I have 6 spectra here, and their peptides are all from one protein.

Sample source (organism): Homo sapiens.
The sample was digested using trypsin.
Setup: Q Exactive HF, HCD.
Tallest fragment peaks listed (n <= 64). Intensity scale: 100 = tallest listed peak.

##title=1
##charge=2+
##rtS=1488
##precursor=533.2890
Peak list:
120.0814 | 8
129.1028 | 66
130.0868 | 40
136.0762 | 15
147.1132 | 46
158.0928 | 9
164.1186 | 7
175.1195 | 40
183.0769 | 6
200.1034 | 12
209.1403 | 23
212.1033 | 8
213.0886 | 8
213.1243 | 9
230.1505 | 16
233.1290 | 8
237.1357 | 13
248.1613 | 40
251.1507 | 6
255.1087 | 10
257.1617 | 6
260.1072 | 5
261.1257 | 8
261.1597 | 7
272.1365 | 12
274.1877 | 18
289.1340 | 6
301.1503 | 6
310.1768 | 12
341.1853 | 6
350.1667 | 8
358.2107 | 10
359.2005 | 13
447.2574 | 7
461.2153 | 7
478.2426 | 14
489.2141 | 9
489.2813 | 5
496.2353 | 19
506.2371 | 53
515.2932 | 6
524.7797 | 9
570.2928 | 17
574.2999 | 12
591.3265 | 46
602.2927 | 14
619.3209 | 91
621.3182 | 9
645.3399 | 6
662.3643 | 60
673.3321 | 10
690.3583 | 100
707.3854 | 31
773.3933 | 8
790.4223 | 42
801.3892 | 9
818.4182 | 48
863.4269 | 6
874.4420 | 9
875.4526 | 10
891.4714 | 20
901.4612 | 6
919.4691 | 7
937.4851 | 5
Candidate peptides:
* RDSFLAQTK - 99%
Fragment annotation: 120.0814 immonium F, 129.1028 y1-18, 130.0868 y1-17, 147.1132 y1, 200.1034 internal AQ, 230.1505 y2-18, 248.1613 y2, 255.1087 b2-17, 261.1597 internal FL, 272.1365 b2, 301.1503 internal AQT, 358.2107 y3-18, 447.2574 y4, 478.2426 a4, 489.2141 b4-17, 506.2371 b4, 524.7797 precursor-17^2+, 591.3265 a5, 602.2927 b5-17, 619.3209 b5, 662.3643 a6, 673.3321 b6-17, 690.3583 b6, 790.4223 a7, 801.3892 b7-17, 818.4182 b7, 891.4714 a8, 901.4612 b8-18, 919.4691 b8

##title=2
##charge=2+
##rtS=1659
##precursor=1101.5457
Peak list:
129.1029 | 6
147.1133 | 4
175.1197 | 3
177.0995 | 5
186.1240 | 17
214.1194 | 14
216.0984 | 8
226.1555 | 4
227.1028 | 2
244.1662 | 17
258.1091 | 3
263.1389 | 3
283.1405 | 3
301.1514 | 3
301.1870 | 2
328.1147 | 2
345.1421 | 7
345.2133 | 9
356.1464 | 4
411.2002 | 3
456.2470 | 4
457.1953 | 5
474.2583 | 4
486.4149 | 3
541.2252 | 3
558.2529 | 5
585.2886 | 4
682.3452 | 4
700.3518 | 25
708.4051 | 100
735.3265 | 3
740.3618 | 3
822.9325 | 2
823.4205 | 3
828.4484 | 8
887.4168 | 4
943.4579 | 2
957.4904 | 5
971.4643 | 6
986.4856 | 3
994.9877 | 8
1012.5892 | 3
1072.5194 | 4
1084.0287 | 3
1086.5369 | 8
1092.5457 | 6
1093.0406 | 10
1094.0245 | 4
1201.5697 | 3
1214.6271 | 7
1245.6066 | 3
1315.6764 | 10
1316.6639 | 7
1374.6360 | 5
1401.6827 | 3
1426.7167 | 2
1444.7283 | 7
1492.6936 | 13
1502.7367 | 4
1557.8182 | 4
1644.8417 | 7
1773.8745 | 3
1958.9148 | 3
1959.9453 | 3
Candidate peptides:
* NVSQESLETKEEKPEETPK - 99%
Fragment annotation: 129.1029 y1-18, 147.1133 y1, 186.1240 a2, 214.1194 b2, 216.0984 internal SQ, 226.1555 y2-18, 227.1028 internal PE, 244.1662 y2, 258.1091 internal QE, 283.1405 b3-18, 301.1514 b3, 345.1421 internal SQE, 345.2133 y3, 356.1464 internal PEE, 411.2002 b4-18, 456.2470 y4-18, 457.1953 internal PEET, 474.2583 y4, 541.2252 b5-17, 558.2529 b5, 585.2886 y5-18, 682.3452 y6-18, 700.3518 y6, 740.3618 b7-18, 822.9325 y14^2+, 828.4484 y7, 887.4168 b8, 957.4904 y8, 971.4643 b17-17^2+, 986.4856 y17-17^2+, 994.9877 y17^2+, 1086.5369 y9, 1092.5457 precursor-18^2+, 1093.0406 precursor-17^2+, 1214.6271 y10, 1245.6066 b11, 1315.6764 y11, 1374.6360 b12, 1426.7167 y12-18, 1444.7283 y12, 1502.7367 b13, 1557.8182 y13, 1644.8417 y14, 1773.8745 y15, 1958.9148 b17

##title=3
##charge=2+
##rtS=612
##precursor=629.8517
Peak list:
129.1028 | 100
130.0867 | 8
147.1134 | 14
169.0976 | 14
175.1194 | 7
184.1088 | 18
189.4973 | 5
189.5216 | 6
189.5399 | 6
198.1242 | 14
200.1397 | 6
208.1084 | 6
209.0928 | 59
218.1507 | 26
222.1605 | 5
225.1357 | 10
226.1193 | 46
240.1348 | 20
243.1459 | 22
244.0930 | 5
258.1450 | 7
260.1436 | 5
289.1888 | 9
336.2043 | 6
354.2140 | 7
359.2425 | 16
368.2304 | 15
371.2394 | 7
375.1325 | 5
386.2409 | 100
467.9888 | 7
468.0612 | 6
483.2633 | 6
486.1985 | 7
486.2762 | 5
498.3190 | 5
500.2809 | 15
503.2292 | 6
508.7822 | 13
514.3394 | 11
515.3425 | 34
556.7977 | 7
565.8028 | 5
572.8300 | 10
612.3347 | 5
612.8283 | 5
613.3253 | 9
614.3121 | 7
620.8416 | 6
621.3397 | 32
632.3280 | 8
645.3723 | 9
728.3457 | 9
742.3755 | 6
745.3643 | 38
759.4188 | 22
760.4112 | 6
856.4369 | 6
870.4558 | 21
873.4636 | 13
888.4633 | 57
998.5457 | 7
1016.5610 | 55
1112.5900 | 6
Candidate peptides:
* NKKENMKPAAK - 99%
Fragment annotation: 129.1028 y1-18, 130.0867 y1-17, 147.1134 y1, 169.0976 internal PA, 200.1397 y2-18, 218.1507 y2, 225.1357 b2-18, 226.1193 b2-17, 240.1348 internal PAA, 243.1459 b2, 244.0930 internal EN, 258.1450 internal KE, 260.1436 internal MK, 289.1888 y3, 354.2140 b3-17, 368.2304 y4-18, 371.2394 b3, 375.1325 internal ENM, 386.2409 y4, 483.2633 b4-17, 500.2809 b4, 503.2292 internal KENM, 508.7822 y9^2+, 514.3394 y5, 556.7977 b10^2+, 572.8300 y10^2+, 620.8416 precursor-18^2+, 621.3397 precursor-17^2+, 645.3723 y6, 728.3457 b6-17, 745.3643 b6, 759.4188 y7, 856.4369 b7-17, 870.4558 y8-18, 873.4636 b7, 888.4633 y8, 998.5457 y9-18, 1016.5610 y9, 1112.5900 b10

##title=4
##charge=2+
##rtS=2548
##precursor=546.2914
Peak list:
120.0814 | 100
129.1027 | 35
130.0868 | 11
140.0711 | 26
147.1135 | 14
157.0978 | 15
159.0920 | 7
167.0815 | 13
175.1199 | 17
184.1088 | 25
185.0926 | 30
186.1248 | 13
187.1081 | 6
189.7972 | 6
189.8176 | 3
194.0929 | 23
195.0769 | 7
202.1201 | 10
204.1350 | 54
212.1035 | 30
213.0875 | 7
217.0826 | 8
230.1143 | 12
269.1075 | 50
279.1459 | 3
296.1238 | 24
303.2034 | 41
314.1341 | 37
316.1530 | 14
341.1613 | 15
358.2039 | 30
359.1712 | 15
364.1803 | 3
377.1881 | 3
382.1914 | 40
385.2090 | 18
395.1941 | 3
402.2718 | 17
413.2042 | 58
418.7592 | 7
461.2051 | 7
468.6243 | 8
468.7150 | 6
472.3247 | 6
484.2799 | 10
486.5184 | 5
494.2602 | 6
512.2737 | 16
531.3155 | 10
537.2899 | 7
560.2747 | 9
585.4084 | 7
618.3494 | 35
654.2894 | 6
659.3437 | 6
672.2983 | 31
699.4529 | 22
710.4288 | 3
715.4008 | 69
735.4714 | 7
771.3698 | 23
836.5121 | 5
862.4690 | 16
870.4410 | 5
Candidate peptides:
* QTFPSEVVGK - 99%
Fragment annotation: 120.0814 immonium F, 129.1027 y1-18, 130.0868 y1-17, 147.1135 y1, 157.0978 internal VG, 167.0815 internal PS-18, 185.0926 internal PS, 186.1248 y2-18, 187.1081 y2-17, 202.1201 a2, 204.1350 y2, 212.1035 b2-18, 213.0875 b2-17, 217.0826 internal SE, 230.1143 b2, 296.1238 internal PSE-18, 303.2034 y3, 314.1341 internal PSE, 316.1530 internal SEV, 358.2039 y7^2+, 359.1712 b3-18, 385.2090 internal EVVG, 402.2718 y4, 413.2042 internal PSEV, 461.2051 internal FPSE, 512.2737 internal PSEVV, 531.3155 y5, 537.2899 precursor-18^2+, 618.3494 y6, 672.2983 b6-18, 715.4008 y7, 771.3698 b7-18, 862.4690 y8, 870.4410 b8-18

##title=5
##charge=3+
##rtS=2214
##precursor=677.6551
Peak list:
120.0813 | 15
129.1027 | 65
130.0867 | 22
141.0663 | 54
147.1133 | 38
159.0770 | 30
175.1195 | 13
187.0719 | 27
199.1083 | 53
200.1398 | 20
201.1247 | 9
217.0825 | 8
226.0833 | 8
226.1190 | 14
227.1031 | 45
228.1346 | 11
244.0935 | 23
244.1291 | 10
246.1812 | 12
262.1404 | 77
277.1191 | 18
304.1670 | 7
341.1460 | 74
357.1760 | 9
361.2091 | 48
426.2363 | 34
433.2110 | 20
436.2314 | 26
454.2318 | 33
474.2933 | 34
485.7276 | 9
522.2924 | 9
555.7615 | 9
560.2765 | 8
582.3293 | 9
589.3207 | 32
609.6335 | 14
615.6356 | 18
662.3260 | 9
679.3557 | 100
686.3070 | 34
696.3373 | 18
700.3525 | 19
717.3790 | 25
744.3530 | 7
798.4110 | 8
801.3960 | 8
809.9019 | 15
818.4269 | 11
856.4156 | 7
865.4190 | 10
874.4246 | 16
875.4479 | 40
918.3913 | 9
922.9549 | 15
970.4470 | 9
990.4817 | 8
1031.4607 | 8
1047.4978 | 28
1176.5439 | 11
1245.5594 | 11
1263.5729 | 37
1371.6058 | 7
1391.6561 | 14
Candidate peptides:
* ADPENIKSEGDGTQDIVDK - 99%
Fragment annotation: 129.1027 y1-18, 130.0867 y1-17, 147.1133 y1, 159.0770 a2, 187.0719 b2, 199.1083 internal PE-28, 200.1398 internal NI-28, 217.0825 internal SE, 226.0833 internal EN-18, 227.1031 internal PE, 228.1346 internal NI, 244.0935 internal EN, 244.1291 y2-18, 262.1404 y2, 341.1460 internal PEN, 357.1760 internal ENI, 361.2091 y3, 454.2318 internal PENI, 474.2933 y4, 582.3293 internal PENIK, 589.3207 y5, 615.6356 y17^3+, 696.3373 y13^2+, 700.3525 y6-17, 717.3790 y6, 801.3960 y7-17, 809.9019 y15^2+, 818.4269 y7, 865.4190 y16-18^2+, 874.4246 y16^2+, 875.4479 y8, 922.9549 y17^2+, 990.4817 y9, 1047.4978 y10, 1176.5439 y11, 1245.5594 y12-18, 1263.5729 y12, 1391.6561 y13

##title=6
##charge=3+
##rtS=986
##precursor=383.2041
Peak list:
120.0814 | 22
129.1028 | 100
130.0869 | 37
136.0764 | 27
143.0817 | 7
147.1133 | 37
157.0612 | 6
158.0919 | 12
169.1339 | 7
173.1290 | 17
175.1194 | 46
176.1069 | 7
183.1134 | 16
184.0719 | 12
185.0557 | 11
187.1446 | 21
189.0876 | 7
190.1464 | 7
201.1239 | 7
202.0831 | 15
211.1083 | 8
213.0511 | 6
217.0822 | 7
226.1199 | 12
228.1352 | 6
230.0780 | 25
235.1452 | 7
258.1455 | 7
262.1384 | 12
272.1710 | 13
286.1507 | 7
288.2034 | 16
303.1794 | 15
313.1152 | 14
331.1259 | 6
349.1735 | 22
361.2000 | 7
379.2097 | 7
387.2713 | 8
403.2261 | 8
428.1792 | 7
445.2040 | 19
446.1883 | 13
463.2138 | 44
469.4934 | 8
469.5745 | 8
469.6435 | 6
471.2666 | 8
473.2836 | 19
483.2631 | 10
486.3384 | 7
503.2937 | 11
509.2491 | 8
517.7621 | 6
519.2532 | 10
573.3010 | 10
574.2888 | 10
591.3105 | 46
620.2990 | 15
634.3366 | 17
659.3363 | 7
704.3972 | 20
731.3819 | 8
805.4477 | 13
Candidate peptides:
* LNDTIKNSDK - 99%
Fragment annotation: 129.1028 y1-18, 130.0869 y1-17, 147.1133 y1, 211.1083 b2-17, 228.1352 b2, 262.1384 y2, 313.1152 internal NDT-18, 331.1259 internal NDT, 349.1735 y3, 403.2261 y7^2+, 445.2040 y4-18, 446.1883 y4-17, 463.2138 y4, 509.2491 y9-17^2+, 517.7621 y9^2+, 573.3010 y5-18, 574.2888 y5-17, 591.3105 y5, 704.3972 y6, 805.4477 y7

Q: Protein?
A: Telomere-associated protein RIF1 (RIF1, Q5UIP0).